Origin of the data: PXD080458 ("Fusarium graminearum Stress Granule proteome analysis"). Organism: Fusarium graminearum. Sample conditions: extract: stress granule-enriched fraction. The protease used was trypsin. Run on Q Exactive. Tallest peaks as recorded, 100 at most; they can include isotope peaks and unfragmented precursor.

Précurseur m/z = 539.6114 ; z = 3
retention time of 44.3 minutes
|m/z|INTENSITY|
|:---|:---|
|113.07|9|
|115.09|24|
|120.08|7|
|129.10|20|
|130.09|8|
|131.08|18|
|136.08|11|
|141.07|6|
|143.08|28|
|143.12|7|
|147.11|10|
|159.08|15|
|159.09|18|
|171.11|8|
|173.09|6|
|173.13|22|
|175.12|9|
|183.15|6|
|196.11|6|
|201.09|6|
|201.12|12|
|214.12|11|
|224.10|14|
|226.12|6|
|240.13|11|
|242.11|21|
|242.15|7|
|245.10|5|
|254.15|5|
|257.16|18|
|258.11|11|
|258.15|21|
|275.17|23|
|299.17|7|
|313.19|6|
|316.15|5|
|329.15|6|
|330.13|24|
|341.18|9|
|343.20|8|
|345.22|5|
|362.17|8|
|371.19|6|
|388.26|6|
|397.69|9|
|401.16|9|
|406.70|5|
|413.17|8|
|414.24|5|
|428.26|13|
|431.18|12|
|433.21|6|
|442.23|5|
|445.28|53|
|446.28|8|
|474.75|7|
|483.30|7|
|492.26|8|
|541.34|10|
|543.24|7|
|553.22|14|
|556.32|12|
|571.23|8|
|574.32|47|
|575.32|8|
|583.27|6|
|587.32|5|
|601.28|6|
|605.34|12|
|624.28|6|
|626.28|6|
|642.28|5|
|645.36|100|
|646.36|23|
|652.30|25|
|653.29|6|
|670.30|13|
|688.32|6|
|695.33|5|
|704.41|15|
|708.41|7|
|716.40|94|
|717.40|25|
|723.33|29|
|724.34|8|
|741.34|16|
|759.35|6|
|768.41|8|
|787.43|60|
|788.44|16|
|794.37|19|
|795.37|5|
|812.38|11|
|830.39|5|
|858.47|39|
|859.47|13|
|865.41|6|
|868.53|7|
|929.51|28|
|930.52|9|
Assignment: GTTVDDVAAAAAEGLQK, probability 99%
Chemical formula: C67H113N19O27 | Calculated monoisotopic mass: 1615.8053 Da | Backbone bonds with an ion: 10 of 16 | Source protein: Phosphogluconate dehydrogenase NAD-binding putative C-terminal domain-containing protein (FUG_LOCUS477306, A0A2H3G4T7) | Location: 309-325 | Observed mass: 1615.812 Da | Residues the ladder does not order: G1-T2, T3-V7, G14-L15
Annotated peaks:
- internal-AA-CO, 115.09
- y1-H2O, 129.10
- y1-NH3, 130.09
- a2, 131.08
- b2-H2O, 141.07
- internal-AA, 143.08
- internal-VA-CO, 143.12
- y1, 147.11
- b2, 159.08
- internal-VA, 171.11
- internal-AE-CO, 173.09
- internal-TV-CO, 173.13
- internal-AE, 201.09
- internal-TV, 201.12
- internal-AAA, 214.12
- b3-H2O, 242.11
- internal-LQ, 242.15
- y2-H2O, 257.16
- internal-AEG, 258.11
- y2-NH3, 258.15
- y2, 275.17
- internal-GLQ, 299.17
- internal-VAAA, 313.19
- internal-TVD, 316.15
- internal-AAEG, 329.15
- internal-VDD, 330.13
- b4-H2O, 341.18
- internal-AEGL, 371.19
- internal-TVDD, 431.18
- y4, 445.28
- y4+i, 446.28
- y5-H2O, 556.32
- b6-H2O, 571.23
- y5, 574.32
- y5+i, 575.32
- y6, 645.36
- y6+i, 646.36
- b7-H2O, 670.30
- b7, 688.32
- y7, 716.40
- y7+i, 717.40
- b8-H2O, 741.34
- b8, 759.35
- y8, 787.43
- y8+i, 788.44
- b9-H2O, 812.38
- b9, 830.39
- y9, 858.47
- y9+i, 859.47
- y10, 929.51